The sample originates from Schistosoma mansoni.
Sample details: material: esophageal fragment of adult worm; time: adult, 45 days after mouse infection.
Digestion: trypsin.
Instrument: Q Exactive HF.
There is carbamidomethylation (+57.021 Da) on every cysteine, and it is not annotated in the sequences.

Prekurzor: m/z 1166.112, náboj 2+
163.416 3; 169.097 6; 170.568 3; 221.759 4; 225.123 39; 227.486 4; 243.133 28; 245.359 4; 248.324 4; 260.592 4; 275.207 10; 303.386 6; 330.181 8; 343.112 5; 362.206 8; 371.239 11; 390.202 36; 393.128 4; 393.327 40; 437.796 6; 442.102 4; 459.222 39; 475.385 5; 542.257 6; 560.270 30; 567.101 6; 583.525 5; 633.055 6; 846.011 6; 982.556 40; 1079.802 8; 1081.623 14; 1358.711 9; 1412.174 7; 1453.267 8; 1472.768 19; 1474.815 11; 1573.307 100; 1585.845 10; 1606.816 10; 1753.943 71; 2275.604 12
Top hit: [Acetyl]-SLFSTPALNNYVSSATTFIKK (prob. 0.90)
Molecular formula: C107H167N25O33
Monoisotopic mass: 2330.2158 Da
Matched intensity: 53%
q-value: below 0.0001
Neutral mass: 2330.209 Da
Order not shown by the fragments: S1-L2, S4-T5, P6-A7, N9-Y11, S13-I19
Peaks accounted for: int. PA = 169.097, b2-H2O+ = 225.123, b2+ = 243.133, y2+ = 275.207, a3+ = 362.206, b3+ = 390.202, b4-H2O+ = 459.222, b5-H2O+ = 560.270, y9+ = 982.556, y10+ = 1081.623, y13+ = 1472.768, y14+ = 1585.845, y16+ = 1753.943